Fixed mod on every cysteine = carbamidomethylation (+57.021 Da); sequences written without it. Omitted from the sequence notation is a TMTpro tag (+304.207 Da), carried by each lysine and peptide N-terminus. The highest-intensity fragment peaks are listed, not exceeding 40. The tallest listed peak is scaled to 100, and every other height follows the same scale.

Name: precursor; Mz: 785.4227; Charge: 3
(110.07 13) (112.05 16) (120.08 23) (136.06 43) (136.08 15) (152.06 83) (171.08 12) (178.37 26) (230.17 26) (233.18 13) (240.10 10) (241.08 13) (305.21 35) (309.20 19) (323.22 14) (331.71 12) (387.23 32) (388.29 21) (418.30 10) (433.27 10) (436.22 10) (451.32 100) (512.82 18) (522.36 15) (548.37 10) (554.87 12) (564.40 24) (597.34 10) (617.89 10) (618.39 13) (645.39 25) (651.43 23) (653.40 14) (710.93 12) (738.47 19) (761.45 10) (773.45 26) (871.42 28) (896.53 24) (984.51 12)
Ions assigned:
| m/z | ion |
|---|---|
| 451.32 | y1+ +K |
| 645.39 | b4+ |
| 773.45 | b5+ +Q |
| 305.21 | cleaved tag |
Top hit: VSGPQITDNNTDSNRK (possible)

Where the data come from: The sample was prepared from Mus musculus. The protein sample was treated with trypsin for digestion. For these measurements the instrument was Orbitrap Fusion Lumos and fragmentation was done by HCD.